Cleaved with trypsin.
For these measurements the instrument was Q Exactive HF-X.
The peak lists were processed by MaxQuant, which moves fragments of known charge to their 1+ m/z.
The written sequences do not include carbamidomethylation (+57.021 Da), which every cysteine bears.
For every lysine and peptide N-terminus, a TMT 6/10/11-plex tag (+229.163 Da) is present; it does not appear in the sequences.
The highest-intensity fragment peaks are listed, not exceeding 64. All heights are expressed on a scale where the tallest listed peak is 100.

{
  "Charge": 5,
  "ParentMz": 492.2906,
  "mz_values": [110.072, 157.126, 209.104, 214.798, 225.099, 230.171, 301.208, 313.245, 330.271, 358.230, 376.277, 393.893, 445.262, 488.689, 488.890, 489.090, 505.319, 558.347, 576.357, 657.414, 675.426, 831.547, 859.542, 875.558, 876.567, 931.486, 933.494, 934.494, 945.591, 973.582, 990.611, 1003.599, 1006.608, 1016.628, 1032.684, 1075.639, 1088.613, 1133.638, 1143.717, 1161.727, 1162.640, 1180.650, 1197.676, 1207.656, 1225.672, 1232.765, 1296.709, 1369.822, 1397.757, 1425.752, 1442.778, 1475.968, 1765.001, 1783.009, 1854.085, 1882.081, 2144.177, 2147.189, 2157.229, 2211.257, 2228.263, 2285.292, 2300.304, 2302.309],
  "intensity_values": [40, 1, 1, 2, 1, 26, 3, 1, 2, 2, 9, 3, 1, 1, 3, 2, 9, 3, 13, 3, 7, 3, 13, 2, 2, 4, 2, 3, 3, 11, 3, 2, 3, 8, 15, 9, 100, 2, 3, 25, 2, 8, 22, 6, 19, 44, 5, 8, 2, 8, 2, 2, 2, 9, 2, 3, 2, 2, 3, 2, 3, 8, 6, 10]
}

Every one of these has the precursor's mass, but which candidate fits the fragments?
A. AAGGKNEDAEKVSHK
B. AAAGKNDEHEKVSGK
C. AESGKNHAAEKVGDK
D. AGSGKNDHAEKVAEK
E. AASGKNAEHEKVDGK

D = AGSGKNDHAEKVAEK.

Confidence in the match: firm
Identified fragments:
376.277  y1 +K
505.319  y2 +E
576.357  y3 +A
675.426  y4 +V
1032.684  y5 +K
1161.727  y6 +E
1232.765  y7 +A
1369.822  y8 +H
2157.229  y14
301.208  b1 +A
358.230  b2 +G
445.262  b3 +S
859.542  b5 +GK
973.582  b6 +N
1088.613  b7 +D
1225.672  b8 +H
1296.709  b9 +A
1425.752  b10 +E
1783.009  b11 +K
1882.081  b12 +V
558.347  y3-H2O
657.414  y4-H2O
1143.717  y6-H2O
1207.656  b8-H2O
1765.001  b11-H2O
831.547  a5
945.591  a6
1197.676  a8
1397.757  a10
1854.085  a12
488.689  precursor-H2O^5
488.890  precursor-NH3^5
209.104  internal-HA
110.072  H immonium
230.171  intact tag
489.090  precursor-NH3^5+i